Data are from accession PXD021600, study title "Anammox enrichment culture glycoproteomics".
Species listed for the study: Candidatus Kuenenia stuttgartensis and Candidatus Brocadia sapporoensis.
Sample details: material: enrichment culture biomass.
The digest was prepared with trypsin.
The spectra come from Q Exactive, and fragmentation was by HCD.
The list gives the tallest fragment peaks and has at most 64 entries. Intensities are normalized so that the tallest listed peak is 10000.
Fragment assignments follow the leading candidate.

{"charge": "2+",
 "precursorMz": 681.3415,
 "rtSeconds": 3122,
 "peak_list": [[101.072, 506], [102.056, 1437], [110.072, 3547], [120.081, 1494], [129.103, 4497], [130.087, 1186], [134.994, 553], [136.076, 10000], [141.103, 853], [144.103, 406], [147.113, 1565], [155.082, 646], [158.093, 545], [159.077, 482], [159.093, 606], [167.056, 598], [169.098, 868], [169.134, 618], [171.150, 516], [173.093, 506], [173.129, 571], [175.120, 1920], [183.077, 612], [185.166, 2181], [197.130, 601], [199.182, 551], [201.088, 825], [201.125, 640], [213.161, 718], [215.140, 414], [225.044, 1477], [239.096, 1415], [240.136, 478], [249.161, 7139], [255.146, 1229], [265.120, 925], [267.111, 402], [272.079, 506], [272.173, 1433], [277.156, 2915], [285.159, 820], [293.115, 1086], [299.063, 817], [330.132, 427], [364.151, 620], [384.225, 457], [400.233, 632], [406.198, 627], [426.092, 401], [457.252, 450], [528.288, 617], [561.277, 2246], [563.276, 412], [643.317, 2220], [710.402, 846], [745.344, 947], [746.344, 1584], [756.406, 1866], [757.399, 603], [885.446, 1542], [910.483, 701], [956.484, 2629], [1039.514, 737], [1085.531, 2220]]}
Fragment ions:
ion	m/z
y1 +R	175.12
y2 +P	272.17
y4 +NA	457.25
y5 +A	528.29
y6 +S[Formyl]	643.32
y7 +L	756.41
y8 +E	885.45
y9 +A	956.48
y10 +E	1085.53
b2 +LY	277.16
b3 +E	406.20
y1-NH3	158.09
y2-NH3	255.15
a2	249.16
internal AP-CO	141.10
internal AP	169.10
internal EA-CO	173.09
internal EA-H2O	183.08
internal EA	201.09
internal YE-CO	265.12
internal YE	293.12
internal EAE	330.13
internal YEA	364.15
imm(E)	102.06
imm(Y)	136.08
First choice: LYEAELS[Formyl]ANAPR
Confidence in the match: 90%
Modified residues: formylation on S7 | Formula: C59H92N16O21 | Calculated mass: 1360.6623 Da | Mass error: +4.5 ppm | Backbone bonds with an ion: 9 of 11 | From protein: Hydrazine synthase subunit alpha (kuste2861, Q1Q0T2) | Residues: 749-760 | Order not fixed by the main ion series: L1-Y2, N9-A10